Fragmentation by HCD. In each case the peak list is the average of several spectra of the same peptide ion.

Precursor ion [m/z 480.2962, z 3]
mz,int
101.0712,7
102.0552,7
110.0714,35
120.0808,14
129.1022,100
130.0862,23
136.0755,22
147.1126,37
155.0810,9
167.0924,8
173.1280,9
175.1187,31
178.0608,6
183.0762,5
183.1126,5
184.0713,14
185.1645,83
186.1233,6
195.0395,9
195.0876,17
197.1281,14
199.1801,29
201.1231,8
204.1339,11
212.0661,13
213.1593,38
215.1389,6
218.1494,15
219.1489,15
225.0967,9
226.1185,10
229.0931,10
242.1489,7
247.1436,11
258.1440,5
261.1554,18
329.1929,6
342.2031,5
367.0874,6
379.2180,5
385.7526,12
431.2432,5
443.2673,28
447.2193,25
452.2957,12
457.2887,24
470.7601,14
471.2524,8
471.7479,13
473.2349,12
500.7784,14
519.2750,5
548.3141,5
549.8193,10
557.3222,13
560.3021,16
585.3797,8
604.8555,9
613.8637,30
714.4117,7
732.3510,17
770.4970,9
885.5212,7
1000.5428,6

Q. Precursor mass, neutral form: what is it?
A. 1437.867 Da, calculated as (m/z − 1.00728) × 3.

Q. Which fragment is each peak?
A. 147.1126 y1; 457.2887 y4; 585.3797 y5; 770.4970 y7; 385.7526 y7^2+; 885.5212 y8; 443.2673 y8^2+; 1000.5428 y9; 500.7784 y9^2+; 557.3222 y10^2+; 613.8637 y11^2+; 213.1593 b2; 129.1022 y1-18; 130.0862 y1-17; 548.3141 y10-18^2+; 604.8555 y11-18^2+; 185.1645 a2; 342.2031 internal LID

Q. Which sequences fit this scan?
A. VLLIDN[Deamidated]GKKPGRK (confidence 0.99)

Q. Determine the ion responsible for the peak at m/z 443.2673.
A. m/z 443.2673: y8^2+, the last 8 residues (NGKKPGRK), charge 2+.